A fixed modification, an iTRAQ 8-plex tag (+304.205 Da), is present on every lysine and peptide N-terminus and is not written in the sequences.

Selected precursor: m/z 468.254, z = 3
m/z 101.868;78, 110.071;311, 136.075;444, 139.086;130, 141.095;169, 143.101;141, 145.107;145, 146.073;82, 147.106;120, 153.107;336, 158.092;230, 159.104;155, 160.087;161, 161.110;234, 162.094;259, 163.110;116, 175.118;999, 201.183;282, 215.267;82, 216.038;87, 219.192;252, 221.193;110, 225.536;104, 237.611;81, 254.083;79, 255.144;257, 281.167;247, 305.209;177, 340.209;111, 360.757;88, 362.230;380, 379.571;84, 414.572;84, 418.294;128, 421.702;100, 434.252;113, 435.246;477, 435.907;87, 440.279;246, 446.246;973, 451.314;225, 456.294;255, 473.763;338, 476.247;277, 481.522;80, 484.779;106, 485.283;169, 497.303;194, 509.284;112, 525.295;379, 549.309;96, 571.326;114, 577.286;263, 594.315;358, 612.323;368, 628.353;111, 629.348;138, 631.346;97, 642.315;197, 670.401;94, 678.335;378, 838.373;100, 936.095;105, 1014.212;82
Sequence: GYSLTTTAER
Estimated probability: 0.99
Chemical formula: C53[13C]7H99N16[15N]O21
Monoisotopic mass: 1401.7407 Da
Intensity explained: 33%
Order not fixed by the main ion series: T7-E9
Labelled peaks: y1 175.118; immonium Y 136.075; b1 362.230; b2 525.295; y6 678.335; b3 612.323; b3-H2O 594.315; y4 476.247; y5 577.286; y1-NH3 158.092; a2 497.303; whole tag 305.209

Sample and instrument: The origin of the sample is Phaeodactylum tricornutum. Conditions of this sample: material: cells. Digestion enzyme: trypsin. Source instrument: LTQ Orbitrap Velos.